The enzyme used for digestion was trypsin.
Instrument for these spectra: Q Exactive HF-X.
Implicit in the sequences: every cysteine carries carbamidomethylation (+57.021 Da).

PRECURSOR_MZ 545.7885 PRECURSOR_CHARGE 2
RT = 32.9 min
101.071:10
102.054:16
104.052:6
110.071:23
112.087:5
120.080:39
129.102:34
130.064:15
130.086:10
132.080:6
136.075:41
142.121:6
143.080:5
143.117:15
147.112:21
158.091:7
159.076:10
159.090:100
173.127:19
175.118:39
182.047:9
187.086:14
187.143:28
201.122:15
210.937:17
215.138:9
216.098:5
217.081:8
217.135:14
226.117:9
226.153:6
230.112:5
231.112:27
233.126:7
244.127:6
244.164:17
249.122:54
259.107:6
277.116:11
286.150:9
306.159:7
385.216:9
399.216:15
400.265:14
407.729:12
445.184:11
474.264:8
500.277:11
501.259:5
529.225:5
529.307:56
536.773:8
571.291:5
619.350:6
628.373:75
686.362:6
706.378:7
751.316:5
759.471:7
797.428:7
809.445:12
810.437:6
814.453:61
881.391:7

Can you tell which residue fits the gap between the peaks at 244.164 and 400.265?
Observed 156.101, residue mass 156.101, matched to arginine (R).

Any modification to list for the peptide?
No, none to report.

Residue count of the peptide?
Residue count: 8.

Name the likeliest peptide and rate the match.
#1 EFWVERPK (0.99)

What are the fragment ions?
102.054 a(1) | 112.087 immonium R-17 | 120.080 immonium F | 129.102 y(1)-18 | 130.086 y(1)-17 | 147.112 y(1) | 159.090 immonium W | 226.153 y(2)-18 | 244.164 y(2) | 249.122 a(2) | 259.107 b(2)-18 | 277.116 b(2) | 286.150 int(ER) | 385.216 int(VER) | 399.216 y(6)-17^2+ | 400.265 y(3) | 407.729 y(6)^2+ | 445.184 b(3)-18 | 529.307 y(4) | 571.291 int(WVER) | 628.373 y(5) | 797.428 y(6)-17 | 814.453 y(6)

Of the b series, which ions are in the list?
b2.

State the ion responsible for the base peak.
m/z 159.090 is due to immonium W, that is, the immonium ion of tryptophan.